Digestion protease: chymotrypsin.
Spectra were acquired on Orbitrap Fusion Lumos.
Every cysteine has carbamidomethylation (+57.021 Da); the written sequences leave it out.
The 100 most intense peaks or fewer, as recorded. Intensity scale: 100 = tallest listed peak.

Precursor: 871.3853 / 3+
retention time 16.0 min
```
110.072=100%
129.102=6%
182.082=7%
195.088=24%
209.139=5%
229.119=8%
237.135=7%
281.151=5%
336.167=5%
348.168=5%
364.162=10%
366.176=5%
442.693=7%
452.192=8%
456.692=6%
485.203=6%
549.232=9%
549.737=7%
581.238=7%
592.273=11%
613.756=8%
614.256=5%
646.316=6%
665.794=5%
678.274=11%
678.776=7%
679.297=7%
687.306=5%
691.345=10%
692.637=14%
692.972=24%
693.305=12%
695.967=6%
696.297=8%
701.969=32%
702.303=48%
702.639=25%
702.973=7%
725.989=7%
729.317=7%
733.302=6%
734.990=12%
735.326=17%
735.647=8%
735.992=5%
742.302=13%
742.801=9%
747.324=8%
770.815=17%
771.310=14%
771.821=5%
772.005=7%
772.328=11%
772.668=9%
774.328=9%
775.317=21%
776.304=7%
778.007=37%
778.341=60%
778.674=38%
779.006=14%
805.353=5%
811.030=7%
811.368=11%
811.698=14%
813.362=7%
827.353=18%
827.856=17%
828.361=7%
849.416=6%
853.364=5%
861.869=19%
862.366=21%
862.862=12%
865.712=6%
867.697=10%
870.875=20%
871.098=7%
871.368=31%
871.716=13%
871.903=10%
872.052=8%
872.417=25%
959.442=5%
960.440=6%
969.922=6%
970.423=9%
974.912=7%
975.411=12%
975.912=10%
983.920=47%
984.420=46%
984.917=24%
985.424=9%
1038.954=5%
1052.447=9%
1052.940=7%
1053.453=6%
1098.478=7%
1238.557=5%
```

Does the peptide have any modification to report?
Yes: deamidation on Q5.

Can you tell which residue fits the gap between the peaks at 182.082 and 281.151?
The match is valine (V): gap 99.069, residue mass 99.068.

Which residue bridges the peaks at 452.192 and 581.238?
The interval measures 129.046 and matches glutamine (Q) with deamidation, residue mass 129.043.

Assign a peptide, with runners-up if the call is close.
HGQEQ[+0.9840]GHHGQEEQGLSPEHVEVY
Probability correct: 0.90
Runners-up: HGQ[+0.9840]EQGHHGQEEQGLSPEHVEVY 0.05

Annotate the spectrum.
110.072 is Imm-H, 182.082 is y1, 195.088 is b2, 209.139 is internal HV-CO, 229.119 is internal VE, 237.135 is internal HV, 281.151 is y2, 348.168 is internal EHV-H2O, 364.162 is internal PEH, 366.176 is internal EHV, 452.192 is b4, 456.692 is b8(2+), 485.203 is b9(2+), 549.232 is b10(2+), 549.737 is b10(2+)+i, 581.238 is b5, 592.273 is internal PEHVE, 613.756 is b11(2+), 614.256 is b11(2+)+i, 646.316 is y5, 678.274 is b12(2+), 678.776 is b12(2+)+i, 691.345 is internal PEHVEV, 733.302 is b13-H2O(2+), 742.302 is b13(2+), 742.801 is b13(2+)+i, 747.324 is a7, 770.815 is b14(2+), 771.310 is b14(2+)+i, 775.317 is b7, 813.362 is y14-H2O(2+), 827.353 is b15(2+), 827.856 is b15(2+)+i, 828.361 is b15(2+)+2i, 861.869 is b16-H2O(2+), 862.366 is b16-H2O(2+)+i, 862.862 is b16-H2O(2+)+2i, 865.712 is parent-NH3(3+), 959.442 is y8, 960.440 is y8+i, 974.912 is b18-H2O(2+), 975.411 is b18-NH3(2+), 975.912 is b18-NH3(2+)+i, 983.920 is b18(2+), 984.420 is b18(2+)+i, 984.917 is b18(2+)+2i, 985.424 is b18(2+)+3i, 1052.447 is b19(2+), 1052.940 is b19(2+)+i

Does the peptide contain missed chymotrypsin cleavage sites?
1 altogether: after L15.

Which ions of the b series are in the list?
b2, b4, b5, b7, b8, b9, b10, b11, b12, b13, b14, b15, b18 and b19.

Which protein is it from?
Protamine-2 (PRM2, P04554), residues 22 to 44.

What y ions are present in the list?
y1, y2, y5 and y8.